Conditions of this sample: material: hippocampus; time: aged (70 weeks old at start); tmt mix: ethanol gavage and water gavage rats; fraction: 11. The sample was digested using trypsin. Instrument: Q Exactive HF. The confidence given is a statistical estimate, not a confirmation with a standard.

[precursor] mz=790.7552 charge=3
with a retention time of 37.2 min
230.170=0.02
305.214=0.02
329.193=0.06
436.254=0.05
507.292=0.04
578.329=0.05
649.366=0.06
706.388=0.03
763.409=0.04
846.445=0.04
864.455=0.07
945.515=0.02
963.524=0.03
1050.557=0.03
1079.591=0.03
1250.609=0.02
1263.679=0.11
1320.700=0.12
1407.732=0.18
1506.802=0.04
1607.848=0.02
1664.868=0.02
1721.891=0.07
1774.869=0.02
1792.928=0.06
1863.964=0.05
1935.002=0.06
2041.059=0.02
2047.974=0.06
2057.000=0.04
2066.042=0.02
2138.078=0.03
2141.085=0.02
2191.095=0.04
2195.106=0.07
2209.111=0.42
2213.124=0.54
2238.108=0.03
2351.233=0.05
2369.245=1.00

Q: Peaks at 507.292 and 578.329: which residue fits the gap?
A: Subtraction gives 71.037, which matches the residue mass of alanine (A) (71.037).

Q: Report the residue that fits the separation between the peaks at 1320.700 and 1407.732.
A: Observed difference: 87.032. Matching residue: serine (S). Residue mass: 87.032.

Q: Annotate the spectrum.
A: 329.19 is y3; 1079.59 is y7; 1263.68 is y9; 1320.70 is y10; 1407.73 is y11; 1506.80 is y12; 1607.85 is y13; 1664.87 is y14; 1721.89 is y15; 1792.93 is y16; 1863.96 is y17; 1935.00 is y18; 436.25 is b1; 507.29 is b2; 578.33 is b3; 649.37 is b4; 706.39 is b5; 763.41 is b6; 864.46 is b7; 963.52 is b8; 1050.56 is b9; 846.45 is b7-H2O; 945.52 is b8-H2O; 305.21 is tag ion

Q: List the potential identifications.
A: (+304.21)-MAAAGGTVSGPSSAC(+57.02)K(+304.21)PGR (0.99)

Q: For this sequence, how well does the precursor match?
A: With a calculated m/z of 790.7553, the error comes to -0.1 ppm.

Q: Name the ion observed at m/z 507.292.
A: Identity of m/z 507.292: b2 - the first 2 residues (MA), charge 1+.